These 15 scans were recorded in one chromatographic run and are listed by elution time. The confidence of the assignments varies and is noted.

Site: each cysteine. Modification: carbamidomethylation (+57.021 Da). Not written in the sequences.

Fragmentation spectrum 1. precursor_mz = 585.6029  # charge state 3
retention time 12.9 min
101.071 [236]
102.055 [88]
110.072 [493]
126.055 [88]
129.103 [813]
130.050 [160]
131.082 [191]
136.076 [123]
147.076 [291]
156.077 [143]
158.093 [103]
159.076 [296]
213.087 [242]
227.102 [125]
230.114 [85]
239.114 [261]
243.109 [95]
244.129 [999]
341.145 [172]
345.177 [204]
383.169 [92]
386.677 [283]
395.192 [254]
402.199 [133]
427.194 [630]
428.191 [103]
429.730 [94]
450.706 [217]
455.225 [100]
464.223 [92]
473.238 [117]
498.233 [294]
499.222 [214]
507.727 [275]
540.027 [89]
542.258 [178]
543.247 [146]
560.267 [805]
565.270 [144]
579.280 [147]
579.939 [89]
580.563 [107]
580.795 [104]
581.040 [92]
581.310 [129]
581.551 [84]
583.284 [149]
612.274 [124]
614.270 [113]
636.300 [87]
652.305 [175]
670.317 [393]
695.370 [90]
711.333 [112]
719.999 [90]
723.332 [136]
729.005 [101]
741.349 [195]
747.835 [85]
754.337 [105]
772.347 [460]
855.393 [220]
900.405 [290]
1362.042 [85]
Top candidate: TGDKASPDQNASTHTPQ
Probability: 0.99
Alternative assignments: n/a
Cleavages seen: 12 of 16
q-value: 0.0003
Peak assignments: 244.129 is y2, 560.267 is b6, 427.194 is int(STHT), 110.072 is imm. H, 772.347 is b8, 670.317 is y6, 159.076 is b2, 147.076 is y1, 900.405 is b9, 386.677 is b8++, 507.727 is b10++, 239.114 is int(TH), 213.087 is int(PD), 101.071 is imm. Q, 855.393 is y8, 450.706 is b9++, 345.177 is y3, 741.349 is y7, 131.082 is a2, 542.258 is b6-H2O, 652.305 is y6-H2O, 341.145 is int(PDQ), 130.050 is y1-NH3, 583.284 is y5, 543.247 is b11++, 565.270 is y5-H2O, 402.199 is b4, 227.102 is y2-NH3, 473.238 is b5, 754.337 is b8-H2O, 455.225 is b5-H2O, 243.109 is int(QN), 464.223 is y4-H2O

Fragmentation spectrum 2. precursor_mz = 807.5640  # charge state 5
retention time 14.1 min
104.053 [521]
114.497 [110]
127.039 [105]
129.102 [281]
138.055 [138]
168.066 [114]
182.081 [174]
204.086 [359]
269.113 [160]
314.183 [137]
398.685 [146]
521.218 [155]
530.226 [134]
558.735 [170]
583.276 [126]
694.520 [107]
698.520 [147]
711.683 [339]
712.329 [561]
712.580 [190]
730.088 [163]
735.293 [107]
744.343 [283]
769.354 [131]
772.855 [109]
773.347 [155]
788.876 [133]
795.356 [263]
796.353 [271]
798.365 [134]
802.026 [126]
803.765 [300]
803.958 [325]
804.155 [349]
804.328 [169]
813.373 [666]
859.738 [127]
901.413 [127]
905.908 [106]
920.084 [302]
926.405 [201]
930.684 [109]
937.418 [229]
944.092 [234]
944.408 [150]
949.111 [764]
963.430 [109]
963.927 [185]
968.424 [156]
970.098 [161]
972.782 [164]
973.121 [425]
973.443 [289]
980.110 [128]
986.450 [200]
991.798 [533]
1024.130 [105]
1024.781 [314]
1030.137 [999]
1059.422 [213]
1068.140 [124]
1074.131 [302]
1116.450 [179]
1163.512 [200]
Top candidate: KGQGPDETMDGASGENEHKKTEEGNNKPQKHESTSSY at M+2
Probability: 0.85
Alternative assignments: other [0.15]
Cleavages seen: 14 of 36
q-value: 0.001
Peak assignments: 1030.137 is y28+++, 949.111 is y25+++, 813.373 is b8, 712.329 is b7, 991.798 is y27+++, 104.053 is imm. M, 973.121 is y26+++ iso1, 920.084 is y24+++, 803.765 is precursor-NH3^5, 796.353 is b8-NH3, 795.356 is b8-H2O, 1059.422 is b10, 926.405 is b9-H2O, 1163.512 is y10, 1116.450 is b11, 182.081 is y1, 558.735 is b11++, 972.782 is y26+++, 269.113 is y2, 968.424 is y17++, 521.218 is b10-H2O++, 944.408 is b9, 398.685 is b8-NH3++, 314.183 is b3, 530.226 is b10++, 788.876 is y14++, 583.276 is b6

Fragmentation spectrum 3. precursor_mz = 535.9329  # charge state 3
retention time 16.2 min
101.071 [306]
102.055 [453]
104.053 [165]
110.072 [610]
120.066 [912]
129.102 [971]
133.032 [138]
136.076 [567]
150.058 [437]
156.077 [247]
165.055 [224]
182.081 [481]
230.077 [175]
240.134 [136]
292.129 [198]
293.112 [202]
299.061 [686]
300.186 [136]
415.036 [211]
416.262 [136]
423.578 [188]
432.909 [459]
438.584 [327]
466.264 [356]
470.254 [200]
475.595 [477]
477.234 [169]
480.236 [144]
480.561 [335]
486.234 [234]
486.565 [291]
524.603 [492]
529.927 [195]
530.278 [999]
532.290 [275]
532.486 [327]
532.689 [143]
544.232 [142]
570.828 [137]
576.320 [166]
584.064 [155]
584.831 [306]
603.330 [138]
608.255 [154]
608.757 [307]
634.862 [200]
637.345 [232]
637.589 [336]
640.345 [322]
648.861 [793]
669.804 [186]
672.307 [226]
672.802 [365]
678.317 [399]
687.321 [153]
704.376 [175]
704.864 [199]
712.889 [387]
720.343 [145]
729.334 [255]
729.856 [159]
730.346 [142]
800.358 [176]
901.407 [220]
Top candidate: NDSQRQATKDAGTIT
Probability: 0.90
Alternative assignments: n/a
Cleavages seen: 6 of 14
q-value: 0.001
Peak assignments: 120.066 is y1, 102.055 is y1-H2O, 678.317 is b13-H2O++, 101.071 is imm. Q, 729.334 is b6, 901.407 is b8, 292.129 is b5-H2O++, 529.927 is precursor-H2O+++, 800.358 is b7, 230.077 is b2, 687.321 is b13++

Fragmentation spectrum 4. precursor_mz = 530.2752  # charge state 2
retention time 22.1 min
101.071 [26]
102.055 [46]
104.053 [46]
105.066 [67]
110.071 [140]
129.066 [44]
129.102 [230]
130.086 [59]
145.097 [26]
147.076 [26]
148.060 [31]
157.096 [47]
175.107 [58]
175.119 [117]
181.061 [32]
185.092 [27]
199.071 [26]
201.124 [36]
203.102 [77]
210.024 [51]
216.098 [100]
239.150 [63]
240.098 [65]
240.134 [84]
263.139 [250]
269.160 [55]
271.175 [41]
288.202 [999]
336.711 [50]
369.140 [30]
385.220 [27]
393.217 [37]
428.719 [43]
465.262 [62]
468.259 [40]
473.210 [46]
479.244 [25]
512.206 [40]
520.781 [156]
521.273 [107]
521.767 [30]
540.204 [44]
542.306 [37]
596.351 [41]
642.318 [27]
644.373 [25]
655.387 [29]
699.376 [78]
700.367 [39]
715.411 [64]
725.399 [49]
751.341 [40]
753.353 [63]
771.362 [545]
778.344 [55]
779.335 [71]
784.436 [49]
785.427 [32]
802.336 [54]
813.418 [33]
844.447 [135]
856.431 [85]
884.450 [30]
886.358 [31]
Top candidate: SQEAQRIVE
Probability: 0.70
Alternative assignments: other [0.30]
Peak assignments: 844.447 is y7, 521.273 is precursor-H2O++, 216.098 is b2, 715.411 is y6, 102.055 is imm. E, 813.418 is b7, 785.427 is a7, 148.060 is y1, 521.767 is precursor-NH3++, 199.071 is b2-NH3, 101.071 is imm. Q, 644.373 is y5

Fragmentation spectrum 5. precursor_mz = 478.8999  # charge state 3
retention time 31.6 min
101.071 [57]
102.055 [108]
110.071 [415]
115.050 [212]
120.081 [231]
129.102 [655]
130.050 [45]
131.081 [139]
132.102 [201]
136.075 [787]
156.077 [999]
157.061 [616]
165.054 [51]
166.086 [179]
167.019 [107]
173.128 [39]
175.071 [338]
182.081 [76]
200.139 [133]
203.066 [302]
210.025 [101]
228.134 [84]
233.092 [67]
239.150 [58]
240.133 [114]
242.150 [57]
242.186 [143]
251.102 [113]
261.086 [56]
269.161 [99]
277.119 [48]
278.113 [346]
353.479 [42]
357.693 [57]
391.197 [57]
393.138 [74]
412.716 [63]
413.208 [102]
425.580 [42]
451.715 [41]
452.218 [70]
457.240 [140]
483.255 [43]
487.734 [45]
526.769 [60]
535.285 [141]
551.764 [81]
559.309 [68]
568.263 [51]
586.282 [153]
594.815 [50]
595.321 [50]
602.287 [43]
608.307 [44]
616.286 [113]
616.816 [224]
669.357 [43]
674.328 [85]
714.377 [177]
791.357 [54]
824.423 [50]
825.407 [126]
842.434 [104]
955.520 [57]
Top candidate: SDYNIQKESTLH
Probability: 0.99
Alternative assignments: n/a
Cleavages seen: 10 of 11
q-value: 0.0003
Peak assignments: 156.077 is y1, 136.075 is imm. Y, 110.071 is imm. H, 278.113 is int(YN), 175.071 is a2, 203.066 is b2, 616.816 is y10++, 714.377 is y6, 586.282 is y5, 535.285 is y9++, 457.240 is y4, 200.139 is int(NI-CO), 825.407 is y7-NH3, 102.055 is imm. E, 842.434 is y7, 413.208 is y7-NH3++, 269.161 is y2, 674.328 is y11++, 228.134 is int(NI), 393.138 is int(DYN), 412.716 is y7-H2O++, 526.769 is y9-NH3++, 101.071 is imm. Q, 242.150 is int(IQ), 955.520 is y8, 391.197 is int(YNI), 357.693 is y6++, 824.423 is y7-H2O, 608.307 is y10-NH3++

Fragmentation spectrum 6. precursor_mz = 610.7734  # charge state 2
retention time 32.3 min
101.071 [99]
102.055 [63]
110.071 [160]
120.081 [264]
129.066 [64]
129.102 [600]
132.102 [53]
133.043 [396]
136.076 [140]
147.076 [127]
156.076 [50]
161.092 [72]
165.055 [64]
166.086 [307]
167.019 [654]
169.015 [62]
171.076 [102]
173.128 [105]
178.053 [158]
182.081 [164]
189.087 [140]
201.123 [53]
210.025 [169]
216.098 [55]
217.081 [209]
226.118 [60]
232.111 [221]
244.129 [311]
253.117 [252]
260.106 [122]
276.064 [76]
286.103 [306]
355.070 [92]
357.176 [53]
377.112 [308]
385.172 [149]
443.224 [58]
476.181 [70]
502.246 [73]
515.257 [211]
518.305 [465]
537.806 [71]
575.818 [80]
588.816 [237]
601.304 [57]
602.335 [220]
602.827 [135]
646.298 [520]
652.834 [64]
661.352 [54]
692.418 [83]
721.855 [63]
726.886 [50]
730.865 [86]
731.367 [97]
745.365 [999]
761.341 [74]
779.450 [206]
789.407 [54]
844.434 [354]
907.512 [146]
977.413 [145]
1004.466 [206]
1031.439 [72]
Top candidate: TDCVVMRDPQ
Probability: 0.99
Alternative assignments: n/a
Cleavages seen: 7 of 9
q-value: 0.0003
Peak assignments: 745.365 is y6, 646.298 is y5, 133.043 is imm. C(cam), 844.434 is y7, 244.129 is y2, 377.112 is b3, 515.257 is y4, 217.081 is b2, 1004.466 is y8, 977.413 is b8, 189.087 is a2, 147.076 is y1, 101.071 is imm. Q, 502.246 is int(VMRD), 476.181 is b4, 129.066 is y1-H2O, 226.118 is y2-H2O

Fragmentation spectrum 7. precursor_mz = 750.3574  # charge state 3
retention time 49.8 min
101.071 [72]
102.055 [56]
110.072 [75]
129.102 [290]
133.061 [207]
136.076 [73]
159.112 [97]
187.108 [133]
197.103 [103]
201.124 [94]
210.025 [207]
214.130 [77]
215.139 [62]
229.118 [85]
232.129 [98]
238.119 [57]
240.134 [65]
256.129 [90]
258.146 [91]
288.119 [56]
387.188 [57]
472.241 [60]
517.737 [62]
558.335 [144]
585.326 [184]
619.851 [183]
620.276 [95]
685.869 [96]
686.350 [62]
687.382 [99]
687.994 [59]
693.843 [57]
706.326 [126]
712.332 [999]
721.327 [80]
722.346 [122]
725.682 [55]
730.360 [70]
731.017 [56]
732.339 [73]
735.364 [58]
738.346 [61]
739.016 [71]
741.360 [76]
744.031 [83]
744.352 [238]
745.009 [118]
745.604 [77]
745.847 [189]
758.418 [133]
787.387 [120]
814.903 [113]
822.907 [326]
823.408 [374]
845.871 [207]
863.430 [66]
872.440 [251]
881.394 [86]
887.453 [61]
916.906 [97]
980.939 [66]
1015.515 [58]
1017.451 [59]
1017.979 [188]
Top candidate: GRYNEEERAQQEAEAAQRL at M+1
Probability: 0.90
Alternative assignments: n/a
Cleavages seen: 13 of 18
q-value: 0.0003
Peak assignments: 744.352 is precursor-NH3+++, 845.871 is b14++, 745.847 is b12++, 1017.979 is y17++, 558.335 is y5, 758.418 is y7, 814.903 is y14++, 197.103 is b2-NH3, 687.382 is y6, 916.906 is b16++, 685.869 is y12++, 620.276 is b5, 881.394 is b15++, 744.031 is precursor-H2O+++, 214.130 is b2, 136.076 is imm. Y, 101.071 is imm. Q, 980.939 is b17++, 517.737 is b8++, 887.453 is y8, 1017.451 is b8-NH3, 1015.515 is y9, 102.055 is imm. E, 731.017 is y18+++

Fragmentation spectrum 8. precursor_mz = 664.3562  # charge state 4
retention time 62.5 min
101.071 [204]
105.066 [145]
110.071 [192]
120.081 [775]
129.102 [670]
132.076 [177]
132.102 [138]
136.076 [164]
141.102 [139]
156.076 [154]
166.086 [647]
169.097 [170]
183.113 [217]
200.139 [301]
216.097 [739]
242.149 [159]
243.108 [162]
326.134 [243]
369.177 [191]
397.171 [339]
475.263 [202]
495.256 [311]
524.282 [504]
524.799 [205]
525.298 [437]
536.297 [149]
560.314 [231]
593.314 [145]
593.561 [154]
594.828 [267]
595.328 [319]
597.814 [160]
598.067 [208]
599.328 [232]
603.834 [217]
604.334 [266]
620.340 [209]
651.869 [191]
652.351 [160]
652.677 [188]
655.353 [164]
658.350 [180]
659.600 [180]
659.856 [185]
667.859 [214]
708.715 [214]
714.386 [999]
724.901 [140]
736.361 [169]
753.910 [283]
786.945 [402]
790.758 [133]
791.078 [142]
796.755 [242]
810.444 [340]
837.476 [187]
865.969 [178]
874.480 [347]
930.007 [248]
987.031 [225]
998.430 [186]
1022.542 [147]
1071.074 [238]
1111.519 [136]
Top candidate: QVDAVPANGQTPIQRTIKPDVRSY at M+1
Probability: 0.90
Alternative assignments: n/a
Cleavages seen: 8 of 23
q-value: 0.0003
Peak assignments: 714.386 is y19+++, 524.282 is y4, 786.945 is y13++, 397.171 is b4-NH3, 495.256 is b5-H2O, 200.139 is a2, 930.007 is y16++, 326.134 is b3-NH3, 1071.074 is y19++, 987.031 is y17++, 620.340 is y16+++, 101.071 is a1, 837.476 is y14++, 659.856 is precursor-NH3++++, 659.600 is precursor-H2O++++, 658.350 is y17+++, 736.361 is y6, 136.076 is imm. Y, 243.108 is int(ANG), 1022.542 is y18++

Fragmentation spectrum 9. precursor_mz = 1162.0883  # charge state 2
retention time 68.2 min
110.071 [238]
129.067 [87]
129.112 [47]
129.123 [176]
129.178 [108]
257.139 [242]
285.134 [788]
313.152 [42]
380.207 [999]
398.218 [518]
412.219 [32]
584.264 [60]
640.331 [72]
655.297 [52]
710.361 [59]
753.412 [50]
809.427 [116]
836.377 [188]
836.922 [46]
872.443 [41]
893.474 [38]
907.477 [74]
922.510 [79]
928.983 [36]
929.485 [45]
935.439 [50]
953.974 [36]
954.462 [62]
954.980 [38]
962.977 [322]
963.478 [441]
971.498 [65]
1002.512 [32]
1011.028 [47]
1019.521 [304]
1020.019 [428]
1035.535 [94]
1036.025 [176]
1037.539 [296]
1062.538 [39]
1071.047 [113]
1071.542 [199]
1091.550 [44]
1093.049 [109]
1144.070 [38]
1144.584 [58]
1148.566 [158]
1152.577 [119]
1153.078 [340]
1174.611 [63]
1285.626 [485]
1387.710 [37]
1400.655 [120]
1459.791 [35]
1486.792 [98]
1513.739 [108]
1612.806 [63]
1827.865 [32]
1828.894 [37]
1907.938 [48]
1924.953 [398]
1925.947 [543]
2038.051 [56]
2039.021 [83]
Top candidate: HFLPSQVIDHGRVPTQQEAY at M+1
Probability: 0.98
Alternative assignments: n/a
Cleavages seen: 13 of 19
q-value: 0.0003
Peak assignments: 380.207 is b3-H2O, 285.134 is b2, 1925.947 is y17 iso1, 398.218 is b3, 1285.626 is y11, 963.478 is y17++ iso1, 1020.019 is y18++ iso1, 1924.953 is y17, 1153.078 is precursor-NH3++, 962.977 is y17++, 1019.521 is y18++, 1037.539 is b9, 257.139 is a2, 110.071 is imm. H, 1071.542 is b19++ iso1, 836.377 is y7, 1148.566 is y10, 1400.655 is y12, 1152.577 is precursor-H2O++, 809.427 is b7, 1071.047 is b19++, 1093.049 is y19++, 1513.739 is y13, 1486.792 is b13, 1035.535 is b18++, 922.510 is b8, 640.331 is int(PSQVID), 1612.806 is y14, 1174.611 is b10, 954.462 is y17-NH3++, 584.264 is int(PTQQE), 710.361 is b6, 2038.051 is y18, 935.439 is y8, 1907.938 is y17-NH3, 129.112 is imm. R, 1091.550 is y9, 313.152 is int(PSQ), 1062.538 is b19-NH3++, 1387.710 is b12, 953.974 is y17-H2O++, 412.219 is int(PSQV)

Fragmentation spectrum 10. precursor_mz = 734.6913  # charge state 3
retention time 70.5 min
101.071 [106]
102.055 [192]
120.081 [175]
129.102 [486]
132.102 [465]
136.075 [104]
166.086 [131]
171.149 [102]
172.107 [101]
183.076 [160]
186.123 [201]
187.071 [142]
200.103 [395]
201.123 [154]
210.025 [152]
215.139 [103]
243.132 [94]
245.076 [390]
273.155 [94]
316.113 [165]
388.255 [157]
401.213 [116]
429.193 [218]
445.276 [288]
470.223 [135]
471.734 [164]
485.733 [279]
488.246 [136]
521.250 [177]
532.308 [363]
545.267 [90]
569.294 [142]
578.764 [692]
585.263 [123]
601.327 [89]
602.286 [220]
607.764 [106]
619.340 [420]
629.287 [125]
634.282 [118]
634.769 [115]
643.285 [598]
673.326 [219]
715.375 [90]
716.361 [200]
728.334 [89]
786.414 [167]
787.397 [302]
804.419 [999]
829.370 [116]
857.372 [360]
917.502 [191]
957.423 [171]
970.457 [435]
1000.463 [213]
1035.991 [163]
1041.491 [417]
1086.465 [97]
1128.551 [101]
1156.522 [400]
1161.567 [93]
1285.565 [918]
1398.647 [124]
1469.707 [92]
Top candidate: AQQERDELADEIANSSGKGAL
Probability: 0.99
Alternative assignments: n/a
Cleavages seen: 14 of 20
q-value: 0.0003
Peak assignments: 804.419 is y9, 1285.565 is b11, 578.764 is b10++, 643.285 is b11++, 132.102 is y1, 970.457 is b8, 619.340 is y7, 1041.491 is b9, 1156.522 is b10, 200.103 is b2, 245.076 is int(DE), 532.308 is y6, 857.372 is b7, 787.397 is y9-NH3, 445.276 is y5, 485.733 is b8++, 429.193 is b7++, 1000.463 is b19++, 186.123 is int(GK), 716.361 is y8-NH3, 102.055 is imm. E, 917.502 is y10, 521.250 is b9++, 786.414 is y9-H2O, 316.113 is int(ADE), 1035.991 is b20++, 183.076 is b2-NH3, 388.255 is y4, 187.071 is int(AD), 1398.647 is b12, 634.282 is b11-H2O++, 634.769 is b11-NH3++, 101.071 is imm. Q, 215.139 is int(EL-CO), 172.107 is a2, 243.132 is int(EL), 273.155 is int(SGK), 1161.567 is y12, 715.375 is y8-H2O, 601.327 is y7-H2O, 728.334 is b6

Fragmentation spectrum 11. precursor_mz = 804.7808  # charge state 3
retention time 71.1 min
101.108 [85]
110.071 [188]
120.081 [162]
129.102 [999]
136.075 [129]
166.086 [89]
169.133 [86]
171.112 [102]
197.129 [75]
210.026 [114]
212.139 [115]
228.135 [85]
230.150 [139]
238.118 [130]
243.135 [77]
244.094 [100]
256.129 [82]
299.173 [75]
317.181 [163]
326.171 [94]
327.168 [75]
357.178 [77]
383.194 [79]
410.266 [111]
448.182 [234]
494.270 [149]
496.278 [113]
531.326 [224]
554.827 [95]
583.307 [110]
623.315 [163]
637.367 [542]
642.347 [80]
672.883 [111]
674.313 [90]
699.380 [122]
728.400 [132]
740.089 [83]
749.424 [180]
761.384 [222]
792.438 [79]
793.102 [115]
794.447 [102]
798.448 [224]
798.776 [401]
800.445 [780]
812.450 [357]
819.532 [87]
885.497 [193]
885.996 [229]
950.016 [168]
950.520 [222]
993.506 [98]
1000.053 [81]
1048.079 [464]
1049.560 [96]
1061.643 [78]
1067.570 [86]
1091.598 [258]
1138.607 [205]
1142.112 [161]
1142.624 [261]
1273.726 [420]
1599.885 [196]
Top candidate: KTSPVEGLPGTAPDLEKRKQIF at M+1
Probability: 0.99
Alternative assignments: n/a
Cleavages seen: 11 of 21
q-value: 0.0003
Peak assignments: 800.445 is y14++, 637.367 is y10++, 1048.079 is y19++, 1273.726 is y10, 798.776 is precursor-NH3+++, 812.450 is b8, 1142.624 is y21++ iso1, 1091.598 is y20++, 885.996 is y16++ iso1, 798.448 is precursor-H2O+++, 531.326 is y8++, 950.520 is y17++ iso1, 1138.607 is b12, 1599.885 is y14, 885.497 is y16++, 950.016 is y17++, 317.181 is b3, 120.081 is imm. F, 1142.112 is y21++, 230.150 is b2, 238.118 is int(PGT-H2O), 212.139 is b2-H2O, 496.278 is b5-NH3, 410.266 is y6++, 672.883 is y11++, 583.307 is int(PDLEK), 171.112 is int(GL), 794.447 is b8-H2O, 1049.560 is b11-H2O, 326.171 is int(PVE), 166.086 is y1, 1067.570 is b11, 169.133 is int(PV-CO), 101.108 is a1, 256.129 is int(PGT), 642.347 is b6, 383.194 is int(PVEG), 1061.643 is y8, 243.135 is int(LE), 327.168 is int(PGTA), 299.173 is b3-H2O, 197.129 is int(PV)

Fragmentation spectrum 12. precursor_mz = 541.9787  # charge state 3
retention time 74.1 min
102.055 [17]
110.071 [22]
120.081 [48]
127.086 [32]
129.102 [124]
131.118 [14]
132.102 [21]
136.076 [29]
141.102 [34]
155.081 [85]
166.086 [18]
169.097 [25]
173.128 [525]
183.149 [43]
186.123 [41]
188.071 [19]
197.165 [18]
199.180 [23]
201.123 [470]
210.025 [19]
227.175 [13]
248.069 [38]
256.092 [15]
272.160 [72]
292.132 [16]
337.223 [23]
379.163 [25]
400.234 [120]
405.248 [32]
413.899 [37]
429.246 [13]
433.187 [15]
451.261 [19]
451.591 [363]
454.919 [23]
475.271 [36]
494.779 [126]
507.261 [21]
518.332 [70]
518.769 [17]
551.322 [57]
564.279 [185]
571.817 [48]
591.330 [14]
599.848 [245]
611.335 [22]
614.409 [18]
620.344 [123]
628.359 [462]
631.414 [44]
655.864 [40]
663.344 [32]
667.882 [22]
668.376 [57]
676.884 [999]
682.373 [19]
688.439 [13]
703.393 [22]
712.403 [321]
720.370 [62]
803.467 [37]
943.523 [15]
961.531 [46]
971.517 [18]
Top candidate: SLAPGPISGTEGLRRL
Probability: 0.99
Alternative assignments: n/a
Cleavages seen: 9 of 15
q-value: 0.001
Peak assignments: 676.884 is y13++, 173.128 is a2, 201.123 is b2, 628.359 is y12++, 451.591 is y13+++, 712.403 is y14++, 599.848 is y11++, 494.779 is y9++, 155.081 is int(PG), 272.160 is b3, 668.376 is y13-NH3++, 551.322 is y10++, 475.271 is y14+++, 141.102 is int(AP-CO), 127.086 is int(PG-CO), 169.097 is int(AP), 703.393 is y14-H2O++, 667.882 is y13-H2O++, 132.102 is y1, 451.261 is y8++, 614.409 is y5, 971.517 is y9-NH3, 102.055 is imm. E, 591.330 is y11-NH3++

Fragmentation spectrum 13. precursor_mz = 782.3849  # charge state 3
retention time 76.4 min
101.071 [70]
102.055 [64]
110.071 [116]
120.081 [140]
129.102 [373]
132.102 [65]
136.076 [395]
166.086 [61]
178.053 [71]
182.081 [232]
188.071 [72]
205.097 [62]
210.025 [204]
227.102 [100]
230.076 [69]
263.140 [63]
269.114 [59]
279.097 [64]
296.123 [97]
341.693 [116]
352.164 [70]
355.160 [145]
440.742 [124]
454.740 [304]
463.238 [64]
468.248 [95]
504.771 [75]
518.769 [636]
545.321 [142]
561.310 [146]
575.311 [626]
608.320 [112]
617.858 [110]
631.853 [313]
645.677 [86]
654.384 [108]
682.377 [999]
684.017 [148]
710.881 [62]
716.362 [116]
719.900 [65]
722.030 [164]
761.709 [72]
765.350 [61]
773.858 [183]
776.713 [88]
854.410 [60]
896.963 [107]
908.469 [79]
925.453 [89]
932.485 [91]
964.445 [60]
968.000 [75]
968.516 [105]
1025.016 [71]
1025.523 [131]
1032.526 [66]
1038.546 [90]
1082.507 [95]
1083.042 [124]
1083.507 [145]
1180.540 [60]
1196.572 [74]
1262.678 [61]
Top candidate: RQLFHPEQLITGKEDAAN(deam)NY
Probability: 0.50
Alternative assignments: RQIFHPEQLITGKEDAAN(deam)NY [0.50]
The I/L forms fit the peaks equally well.
Peak assignments (best match): 682.377 is b5, 518.769 is b8++, 575.311 is b9++, 136.076 is imm. Y, 631.853 is b10++, 454.740 is b7++, 182.081 is y1, 355.160 is int(PEQ), 545.321 is b4, 120.081 is imm. F, 1025.523 is b18++, 110.071 is imm. H, 341.693 is b5++, 654.384 is a5, 896.963 is b15++, 227.102 is int(PE), 296.123 is y2, 468.248 is int(PEQL), 932.485 is b16++, 776.713 is precursor-NH3+++, 908.469 is b7, 968.000 is b17++, 101.071 is imm. Q, 230.076 is int(N(deam)N), 279.097 is y2-NH3, 102.055 is imm. E, 710.881 is b12++, 1262.678 is b10

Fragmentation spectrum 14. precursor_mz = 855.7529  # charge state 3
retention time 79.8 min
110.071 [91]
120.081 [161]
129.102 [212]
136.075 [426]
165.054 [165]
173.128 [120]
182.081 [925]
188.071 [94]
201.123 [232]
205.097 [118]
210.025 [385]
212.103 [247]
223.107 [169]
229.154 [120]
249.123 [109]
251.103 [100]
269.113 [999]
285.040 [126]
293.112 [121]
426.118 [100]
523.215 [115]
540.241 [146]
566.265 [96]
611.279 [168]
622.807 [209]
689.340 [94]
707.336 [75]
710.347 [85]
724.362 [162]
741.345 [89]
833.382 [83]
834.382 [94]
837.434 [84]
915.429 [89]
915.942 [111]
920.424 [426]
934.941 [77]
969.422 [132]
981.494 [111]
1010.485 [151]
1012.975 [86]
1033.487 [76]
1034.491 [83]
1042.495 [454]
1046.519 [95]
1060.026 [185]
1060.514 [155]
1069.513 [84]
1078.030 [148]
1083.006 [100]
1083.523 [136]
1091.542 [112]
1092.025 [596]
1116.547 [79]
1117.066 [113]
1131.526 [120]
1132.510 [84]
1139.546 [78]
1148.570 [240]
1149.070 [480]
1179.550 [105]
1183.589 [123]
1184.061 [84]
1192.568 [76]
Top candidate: GGRVTAM(ox)GSSPNIASAGLSHTDVLSY at M+1
Probability: 0.90
Alternative assignments: n/a
Cleavages seen: 9 of 25
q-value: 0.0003
Peak assignments: 269.113 is y2, 182.081 is y1, 1092.025 is b23++, 1149.070 is b24++ iso1, 1042.495 is b22++, 136.075 is imm. Y, 920.424 is b10, 212.103 is int(PN), 1148.570 is b24++, 201.123 is int(VT), 622.807 is b13++, 1083.523 is b23-NH3++, 1131.526 is b12, 173.128 is int(VT-CO), 1091.542 is y10, 251.103 is y2-H2O, 566.265 is b12++, 689.340 is b7, 110.071 is imm. H, 1033.487 is b22-H2O++

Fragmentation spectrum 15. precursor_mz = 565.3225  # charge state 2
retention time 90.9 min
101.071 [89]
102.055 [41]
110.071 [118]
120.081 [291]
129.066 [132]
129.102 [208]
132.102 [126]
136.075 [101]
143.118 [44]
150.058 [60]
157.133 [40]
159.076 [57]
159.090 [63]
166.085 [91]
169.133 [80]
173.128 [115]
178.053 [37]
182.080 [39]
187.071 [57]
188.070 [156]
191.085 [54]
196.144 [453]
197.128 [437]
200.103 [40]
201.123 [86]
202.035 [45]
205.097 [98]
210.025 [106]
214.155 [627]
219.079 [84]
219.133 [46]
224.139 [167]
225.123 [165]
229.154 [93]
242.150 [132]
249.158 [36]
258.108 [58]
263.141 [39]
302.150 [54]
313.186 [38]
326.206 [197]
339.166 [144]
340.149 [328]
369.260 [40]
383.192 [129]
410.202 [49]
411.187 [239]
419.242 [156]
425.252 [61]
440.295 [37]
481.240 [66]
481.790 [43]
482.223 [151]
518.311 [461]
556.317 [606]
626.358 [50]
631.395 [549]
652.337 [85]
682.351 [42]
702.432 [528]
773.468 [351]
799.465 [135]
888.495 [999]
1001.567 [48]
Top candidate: QIDAAIVRIM
Probability: 0.99
Alternative assignments: n/a
Cleavages seen: 8 of 9
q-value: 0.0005
Peak assignments: 888.495 is y8, 214.155 is a2, 556.317 is precursor-H2O++, 631.395 is y5, 702.432 is y6, 518.311 is y4, 773.468 is y7, 340.149 is b3-NH3, 411.187 is b4-NH3, 224.139 is b2-H2O, 225.123 is b2-NH3, 419.242 is y3, 482.223 is b5-NH3, 339.166 is b3-H2O, 242.150 is b2, 101.071 is a1, 481.240 is b5-H2O, 425.252 is b8-H2O++, 150.058 is y1, 258.108 is int(DAA), 187.071 is int(DA), 159.076 is int(DA-CO), 410.202 is b4-H2O, 481.790 is b9-H2O++, 369.260 is int(IVR), 263.141 is y2, 440.295 is int(AIVR)

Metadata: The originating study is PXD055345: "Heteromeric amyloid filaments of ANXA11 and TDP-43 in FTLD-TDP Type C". Species sampled: Homo sapiens. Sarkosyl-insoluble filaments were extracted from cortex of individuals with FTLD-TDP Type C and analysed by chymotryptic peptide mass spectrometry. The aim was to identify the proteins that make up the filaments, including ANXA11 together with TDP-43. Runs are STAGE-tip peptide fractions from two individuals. Sample conditions: material: prefrontal cortex, sarkosyl-insoluble filament extract; clinical group: FTLD-TDP type C; extract: sarkosyl-insoluble, chymotrypsin digest; fraction: 1. Digestion enzyme: chymotrypsin. Acquired on Q Exactive Plus with HCD.